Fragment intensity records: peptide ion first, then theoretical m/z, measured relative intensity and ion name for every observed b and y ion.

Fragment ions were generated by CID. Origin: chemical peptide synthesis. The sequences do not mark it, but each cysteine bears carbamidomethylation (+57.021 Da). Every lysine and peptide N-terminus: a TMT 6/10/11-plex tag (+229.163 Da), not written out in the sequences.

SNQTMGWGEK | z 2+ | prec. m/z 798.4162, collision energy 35
317.20|12 = b1
376.28|61 = y1
403.22|3 = y5^2+
431.25|20 = b2
505.32|12 = y2
519.27|2 = y7^2+
559.30|41 = b3
562.34|100 = y3
640.32|3 = y9^2+
660.35|49 = b4
748.42|37 = y4
791.39|37 = b5
805.44|50 = y5
848.41|45 = b6
936.48|61 = y6
1034.49|60 = b7
1037.53|56 = y7
1091.51|19 = b8
1165.59|20 = y8
1220.56|66 = b9
1279.63|25 = y9

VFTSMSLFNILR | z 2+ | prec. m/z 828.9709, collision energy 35
288.20|3 = y2
329.24|35 = b1
401.29|25 = y3
476.31|25 = b2
515.33|7 = y4
540.80|1 = y9^2+
577.35|18 = b3
662.40|15 = y5
664.39|21 = b4
775.48|14 = y6
795.43|18 = b5
862.51|25 = y7
882.46|29 = b6
993.55|22 = y8
995.54|27 = b7
1080.59|42 = y9
1142.61|16 = b8
1181.63|48 = y10
1256.65|25 = b9
1328.70|100 = y11
1369.74|14 = b10
1482.82|12 = b11

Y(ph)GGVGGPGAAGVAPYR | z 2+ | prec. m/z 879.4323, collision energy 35
338.18|2 = y2
435.24|59 = y3
473.20|16 = b1
506.27|50 = y4
508.27|2 = y11^2+
530.22|6 = b2
586.31|2 = y13^2+
587.24|20 = b3
605.34|12 = y5
662.36|47 = y6
686.31|40 = b4
733.40|34 = y7
743.33|47 = b5
800.35|64 = b6
804.44|19 = y8
861.46|13 = y9
897.41|3 = b7
954.43|19 = b8
958.51|56 = y10
1015.53|49 = y11
1025.47|35 = b9
1072.55|73 = y12
1096.50|34 = b10
1153.52|16 = b11
1171.62|10 = y13
1228.64|12 = y14
1252.59|68 = b12
1285.66|37 = y15
1323.63|100 = b13
1583.75|11 = b15